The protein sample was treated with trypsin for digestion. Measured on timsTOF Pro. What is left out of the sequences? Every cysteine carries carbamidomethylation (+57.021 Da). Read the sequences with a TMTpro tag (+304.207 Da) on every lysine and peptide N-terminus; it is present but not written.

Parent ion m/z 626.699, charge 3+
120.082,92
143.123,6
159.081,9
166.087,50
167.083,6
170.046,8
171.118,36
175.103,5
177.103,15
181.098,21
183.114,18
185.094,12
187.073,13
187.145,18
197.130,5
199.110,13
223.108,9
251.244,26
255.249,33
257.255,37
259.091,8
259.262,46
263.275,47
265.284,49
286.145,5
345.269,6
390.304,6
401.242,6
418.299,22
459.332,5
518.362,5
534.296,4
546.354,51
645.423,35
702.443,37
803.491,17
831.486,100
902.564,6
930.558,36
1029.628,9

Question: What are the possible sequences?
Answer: LQVGEVVTTIPTIGF
Reliability: 0.99

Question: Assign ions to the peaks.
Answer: immonium F = 120.082, y1 = 166.087, int. PT-18 = 181.098, int. GE = 187.073, int. PT = 199.110, y2 = 223.108, a1 = 390.304, int. VVTT = 401.242, b1 = 418.299, a2 = 518.362, y5 = 534.296, b2 = 546.354, b3 = 645.423, b4 = 702.443, a5 = 803.491, b5 = 831.486, a6 = 902.564, b6 = 930.558, b7 = 1029.628

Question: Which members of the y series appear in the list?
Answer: y1, y2 and y5.

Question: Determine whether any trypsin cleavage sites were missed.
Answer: None.